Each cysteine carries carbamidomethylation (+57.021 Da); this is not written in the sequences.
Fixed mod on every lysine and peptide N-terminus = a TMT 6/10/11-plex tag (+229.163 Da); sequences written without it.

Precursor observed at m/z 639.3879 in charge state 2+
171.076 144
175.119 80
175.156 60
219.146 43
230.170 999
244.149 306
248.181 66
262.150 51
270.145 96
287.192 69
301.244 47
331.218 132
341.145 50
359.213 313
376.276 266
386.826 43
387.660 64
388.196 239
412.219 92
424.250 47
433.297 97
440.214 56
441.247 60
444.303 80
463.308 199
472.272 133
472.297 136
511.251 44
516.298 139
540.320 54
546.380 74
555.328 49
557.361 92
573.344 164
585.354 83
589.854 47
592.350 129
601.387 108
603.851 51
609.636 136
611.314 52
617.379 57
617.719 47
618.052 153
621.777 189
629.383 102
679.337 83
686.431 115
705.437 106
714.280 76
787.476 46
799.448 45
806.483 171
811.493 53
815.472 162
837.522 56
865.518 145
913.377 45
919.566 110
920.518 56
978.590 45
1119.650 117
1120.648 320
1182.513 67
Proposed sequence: EITLESK - 99%
Calculated monoisotopic mass: 1276.7644 Da; Precursor mass error: -2.5 ppm; Intensity explained: 42%; Bonds covered: 6 of 6; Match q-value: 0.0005; Order not fixed by the main ion series: none
Assignments:
171.076 144 n/a
175.119 80 n/a
175.156 60 n/a
219.146 43 n/a
230.170 999 tag ion
244.149 306 n/a
248.181 66 n/a
262.150 51 n/a
270.145 96 n/a
287.192 69 n/a
301.244 47 n/a
331.218 132 a1
341.145 50 n/a
359.213 313 b1
376.276 266 y1
386.826 43 n/a
387.660 64 n/a
388.196 239 n/a
412.219 92 n/a
424.250 47 n/a
433.297 97 n/a
440.214 56 n/a
441.247 60 n/a
444.303 80 a2
463.308 199 y2
472.272 133 n/a
472.297 136 b2
511.251 44 n/a
516.298 139 n/a
540.320 54 n/a
546.380 74 n/a
555.328 49 b3-H2O
557.361 92 n/a
573.344 164 b3
585.354 83 n/a
589.854 47 n/a
592.350 129 y3
601.387 108 n/a
603.851 51 n/a
609.636 136 n/a
611.314 52 n/a
617.379 57 n/a
617.719 47 n/a
618.052 153 n/a
621.777 189 n/a
629.383 102 n/a
679.337 83 n/a
686.431 115 b4
705.437 106 y4
714.280 76 n/a
787.476 46 a5
799.448 45 n/a
806.483 171 y5
811.493 53 n/a
815.472 162 b5
837.522 56 n/a
865.518 145 n/a
913.377 45 n/a
919.566 110 y6
920.518 56 n/a
978.590 45 n/a
1119.650 117 n/a
1120.648 320 n/a
1182.513 67 n/a

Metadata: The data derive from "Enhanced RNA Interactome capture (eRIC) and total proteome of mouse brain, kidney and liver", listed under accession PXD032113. Derived from Mus musculus. Recorded for this sample: strain: C57BL/6J; genotype: wild type. Proteins were cut into peptides with trypsin. The mass spectrometer used for acquisition was Orbitrap Fusion Lumos.